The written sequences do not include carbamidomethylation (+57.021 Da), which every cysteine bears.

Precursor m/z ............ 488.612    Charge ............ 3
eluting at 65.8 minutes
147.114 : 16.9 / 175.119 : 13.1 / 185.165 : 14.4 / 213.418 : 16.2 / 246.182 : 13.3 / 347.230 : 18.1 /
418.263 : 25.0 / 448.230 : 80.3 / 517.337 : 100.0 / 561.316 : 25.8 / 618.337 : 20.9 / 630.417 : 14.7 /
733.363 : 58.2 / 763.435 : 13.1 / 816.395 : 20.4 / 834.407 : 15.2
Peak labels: {"147.114": "y1", "246.182": "y2", "347.230": "y3", "418.263": "y4", "517.337": "y5", "630.417": "y6", "448.230": "b4", "561.316": "b5", "618.337": "b6", "733.363": "b7", "834.407": "b8", "816.395": "b8-H2O"}
Likeliest peptide: RYAGLGDTIVATVK
Reliability: 99%
Chemical formula: C65H110N18O20 | Matched intensity: 88% | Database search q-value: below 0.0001

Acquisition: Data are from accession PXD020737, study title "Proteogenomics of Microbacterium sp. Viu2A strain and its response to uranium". Organism(s): Microbacterium sp. Proteins separated briefly by SDS-PAGE, excised as polyacrylamide bands, trypsin-digested; peptides analysed by nanoLC-MS/MS on a Q Exactive HF with a 180-min gradient. Sample conditions: strain: Viu2A. Digested with trypsin. These spectra were measured on Q Exactive HF.